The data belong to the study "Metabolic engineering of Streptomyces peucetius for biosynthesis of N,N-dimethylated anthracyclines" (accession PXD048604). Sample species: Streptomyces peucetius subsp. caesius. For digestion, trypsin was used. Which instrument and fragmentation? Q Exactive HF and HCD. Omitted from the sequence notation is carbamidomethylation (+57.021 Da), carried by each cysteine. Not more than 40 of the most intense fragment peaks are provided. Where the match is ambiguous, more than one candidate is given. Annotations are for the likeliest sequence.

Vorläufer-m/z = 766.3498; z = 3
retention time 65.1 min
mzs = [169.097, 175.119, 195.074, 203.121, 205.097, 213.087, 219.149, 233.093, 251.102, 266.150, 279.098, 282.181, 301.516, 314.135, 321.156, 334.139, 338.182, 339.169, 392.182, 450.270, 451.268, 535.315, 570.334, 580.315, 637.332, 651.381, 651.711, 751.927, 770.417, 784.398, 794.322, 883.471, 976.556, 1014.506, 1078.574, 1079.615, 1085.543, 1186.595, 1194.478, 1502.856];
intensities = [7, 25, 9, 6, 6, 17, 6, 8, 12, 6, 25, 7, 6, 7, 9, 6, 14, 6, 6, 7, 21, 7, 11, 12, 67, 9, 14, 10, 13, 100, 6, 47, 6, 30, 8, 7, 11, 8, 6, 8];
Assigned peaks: y1 = 175.12, y2 = 338.18, y3 = 451.27, y4 = 580.32, y5 = 637.33, y6 = 784.40, y7 = 883.47, y8 = 1014.51, y9 = 1085.54, y10 = 1186.60, b2 = 279.10, b3 = 392.18, b7 = 794.32, y2-NH3 = 321.16, b11-H2O = 1194.48, a2 = 251.10, internal FG = 205.10, internal FGE = 334.14
Top hit: YDLSEDASTETAMVFGELYR - very high, 99%
PTMs: none; Chemical formula: C100H149N23O37S; Precursor error: +3.1 ppm; Intensity explained: 69%; Measured neutral mass: 2296.028 Da; Order taken from the database: Y1-D2, S4-A7, S8-E10